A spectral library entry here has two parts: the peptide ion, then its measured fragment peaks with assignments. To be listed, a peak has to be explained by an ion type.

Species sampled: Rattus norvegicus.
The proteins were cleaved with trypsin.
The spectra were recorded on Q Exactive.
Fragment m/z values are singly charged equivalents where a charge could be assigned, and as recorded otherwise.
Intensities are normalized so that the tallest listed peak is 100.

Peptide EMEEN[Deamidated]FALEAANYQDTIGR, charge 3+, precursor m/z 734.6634
1350.6538 9 <y12>
1237.5735 33 <y11>
1220.5552 24 <y11-NH3>
1108.5322 57 <y10>
1091.5068 17 <y10-NH3>
1037.4955 70 <y9>
1020.4710 27 <y9-NH3>
966.4592 100 <y8>
965.3844 8 <b8>
949.4337 25 <y8-NH3>
947.3792 7 <b8-H2O>
852.3020 10 <b7>
834.2853 13 <b7-H2O>
781.2715 8 <b6>
763.2615 16 <b6-H2O>
689.3552 85 <y6>
672.3315 24 <y6-NH3>
671.3474 10 <y6-H2O>
616.1890 20 <b5-H2O>
561.2972 73 <y5>
446.2711 73 <y4>
390.1302 11 <b3>
374.1181 11 <int EEN[Deamidated]>
372.1215 23 <b3-H2O>
356.1067 16 <int EEN[Deamidated]-H2O>
345.2230 18 <y3>
334.1373 10 <int N[Deamidated]FA>
314.1697 17 <int ALE>
261.0890 17 <b2>
259.0913 16 <int EE>
257.1241 7 <int AAN>
244.0920 7 <int QD>
243.1327 22 <int LE>
243.0790 19 <b2-H2O>
241.0808 18 <int EE-H2O>
233.0943 25 <a2>
232.1394 37 <y2>
215.1380 8 <int TI>
201.0862 10 <int EA>
186.0862 8 <int AN>
185.1276 8 <int AL>
175.1184 19 <y1>
157.1329 8 <int AL-CO>
P(correct): 95%